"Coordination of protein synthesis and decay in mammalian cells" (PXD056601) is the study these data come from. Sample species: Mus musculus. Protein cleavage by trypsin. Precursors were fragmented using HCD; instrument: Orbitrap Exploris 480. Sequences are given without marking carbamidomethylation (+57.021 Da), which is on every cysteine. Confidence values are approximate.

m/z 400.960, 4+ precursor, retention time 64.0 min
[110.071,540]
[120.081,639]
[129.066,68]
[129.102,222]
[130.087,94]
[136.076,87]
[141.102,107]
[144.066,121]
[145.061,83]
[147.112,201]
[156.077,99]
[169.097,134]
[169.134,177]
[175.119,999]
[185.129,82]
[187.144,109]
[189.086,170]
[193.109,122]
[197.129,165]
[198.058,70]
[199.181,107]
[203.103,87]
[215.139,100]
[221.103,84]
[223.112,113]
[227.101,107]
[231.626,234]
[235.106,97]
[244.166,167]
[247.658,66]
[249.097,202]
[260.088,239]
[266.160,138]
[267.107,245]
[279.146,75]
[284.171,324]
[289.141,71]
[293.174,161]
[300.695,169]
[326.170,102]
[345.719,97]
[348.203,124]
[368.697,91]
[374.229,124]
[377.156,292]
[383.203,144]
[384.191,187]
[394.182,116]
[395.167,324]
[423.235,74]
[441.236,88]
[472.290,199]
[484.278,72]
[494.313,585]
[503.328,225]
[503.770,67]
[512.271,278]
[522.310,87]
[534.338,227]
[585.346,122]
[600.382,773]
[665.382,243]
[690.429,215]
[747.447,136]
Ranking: {"EHQISSGDFPSLRK": "90%"}
PTMs: none | Molecular formula: C69H109N21O23 | Explained intensity: 39% | Backbone bonds with an ion: 8 of 13 | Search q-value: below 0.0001 | Taxon: Mus musculus
Fragment annotation:
| m/z | ion |
|---|---|
| 147.112 | y1 |
| 503.328 | y4 |
| 600.382 | y5 |
| 300.695 | y5²⁺ |
| 747.447 | y6 |
| 374.229 | y6²⁺ |
| 503.770 | y9²⁺ |
| 368.697 | y13⁴⁺ |
| 267.107 | b2 |
| 395.167 | b3 |
| 129.102 | y1-H2O |
| 130.087 | y1-NH3 |
| 249.097 | b2-H2O |
| 377.156 | b3-H2O |
| 289.141 | b5-H2O²⁺ |
| 260.088 | int(SGD) |
| 110.071 | imm. H |
| 120.081 | imm. F |